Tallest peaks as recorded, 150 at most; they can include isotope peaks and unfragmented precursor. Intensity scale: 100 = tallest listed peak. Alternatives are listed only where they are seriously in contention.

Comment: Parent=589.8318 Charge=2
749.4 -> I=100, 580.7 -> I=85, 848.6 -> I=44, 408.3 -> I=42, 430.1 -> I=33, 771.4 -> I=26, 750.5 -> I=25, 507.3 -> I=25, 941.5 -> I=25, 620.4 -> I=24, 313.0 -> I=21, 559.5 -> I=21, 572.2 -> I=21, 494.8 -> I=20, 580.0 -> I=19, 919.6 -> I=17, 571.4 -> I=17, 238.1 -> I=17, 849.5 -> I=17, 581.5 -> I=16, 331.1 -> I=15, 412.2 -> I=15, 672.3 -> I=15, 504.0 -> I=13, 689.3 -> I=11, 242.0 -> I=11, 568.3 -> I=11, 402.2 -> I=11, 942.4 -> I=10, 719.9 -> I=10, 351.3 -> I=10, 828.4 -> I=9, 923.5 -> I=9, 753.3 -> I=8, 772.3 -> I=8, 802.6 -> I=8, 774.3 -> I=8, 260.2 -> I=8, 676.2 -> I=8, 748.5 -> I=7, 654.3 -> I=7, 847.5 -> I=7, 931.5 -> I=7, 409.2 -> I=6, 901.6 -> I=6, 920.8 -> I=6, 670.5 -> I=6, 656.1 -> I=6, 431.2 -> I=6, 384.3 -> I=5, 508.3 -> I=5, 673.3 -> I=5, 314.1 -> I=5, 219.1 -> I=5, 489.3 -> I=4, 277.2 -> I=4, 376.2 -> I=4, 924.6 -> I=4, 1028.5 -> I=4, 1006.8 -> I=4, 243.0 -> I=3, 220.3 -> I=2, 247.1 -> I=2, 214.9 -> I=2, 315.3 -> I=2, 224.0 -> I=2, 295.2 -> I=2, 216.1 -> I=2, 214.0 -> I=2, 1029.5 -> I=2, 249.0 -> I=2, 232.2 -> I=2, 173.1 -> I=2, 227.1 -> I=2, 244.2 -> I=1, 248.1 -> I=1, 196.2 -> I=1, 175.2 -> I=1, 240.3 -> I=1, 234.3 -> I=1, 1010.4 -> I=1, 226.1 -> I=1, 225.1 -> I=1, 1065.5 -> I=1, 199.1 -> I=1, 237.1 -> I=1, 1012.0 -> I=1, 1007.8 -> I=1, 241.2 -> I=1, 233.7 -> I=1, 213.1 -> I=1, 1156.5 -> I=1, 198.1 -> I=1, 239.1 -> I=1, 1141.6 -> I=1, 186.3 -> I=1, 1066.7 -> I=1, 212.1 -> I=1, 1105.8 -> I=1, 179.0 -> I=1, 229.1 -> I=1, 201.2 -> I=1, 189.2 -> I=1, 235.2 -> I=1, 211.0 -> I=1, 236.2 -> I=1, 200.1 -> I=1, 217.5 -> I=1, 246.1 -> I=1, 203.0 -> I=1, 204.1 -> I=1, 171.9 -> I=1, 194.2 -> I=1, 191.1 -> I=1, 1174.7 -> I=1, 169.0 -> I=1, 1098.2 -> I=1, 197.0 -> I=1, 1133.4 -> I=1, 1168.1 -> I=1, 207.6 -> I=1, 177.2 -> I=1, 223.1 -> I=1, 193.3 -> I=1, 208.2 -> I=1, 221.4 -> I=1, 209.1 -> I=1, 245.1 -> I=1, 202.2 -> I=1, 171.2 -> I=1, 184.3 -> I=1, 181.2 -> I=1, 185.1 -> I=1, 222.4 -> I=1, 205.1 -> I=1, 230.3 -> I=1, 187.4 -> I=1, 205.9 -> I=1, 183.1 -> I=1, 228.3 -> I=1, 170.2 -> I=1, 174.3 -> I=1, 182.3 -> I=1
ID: DGSAVEIVGLSK(+4)
Confidence in the match: confident
Modified residues: a SILAC label on K12 | Molecular formula: C50H83[2H]4N13O19 | Mass error: -0.2 ppm | Bonds covered: 10 of 11 | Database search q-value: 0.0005
Peak identities:
238.1 y(2)
242.0 b(3)-H2O
260.2 b(3)
313.0 b(4)-H2O
331.1 b(4)
351.3 y(3)
402.2 a(5)
408.3 y(4)
409.2 y(4) iso1
412.2 b(5)-H2O
430.1 b(5)
431.2 b(5) iso1
489.3 y(5)-H2O
494.8 y(10)-H2O++
504.0 y(10)++
507.3 y(5)
508.3 y(5) iso1
580.7 p-H2O++
620.4 y(6)
654.3 b(7)-H2O
672.3 b(7)
673.3 b(7) iso1
749.4 y(7)
750.5 y(7) iso1
753.3 b(8)-H2O
771.4 b(8)
772.3 b(8) iso1
828.4 b(9)
848.6 y(8)
849.5 y(8) iso1
901.6 y(9)-H2O
919.6 y(9)
923.5 b(10)-H2O
924.6 b(10)-H2O iso1
941.5 b(10)
942.4 b(10) iso1
1028.5 b(11)
1029.5 b(11) iso1

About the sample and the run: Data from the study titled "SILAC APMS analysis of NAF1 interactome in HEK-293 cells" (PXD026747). This sample is of Homo sapiens origin. Sample details: strain: Flp-In T-REx 293; material: cells; time: 3 h induction. For digestion, trypsin was used. Data acquired on LTQ Orbitrap Elite. The fragment scans are low resolution (about ±0.5 m/z).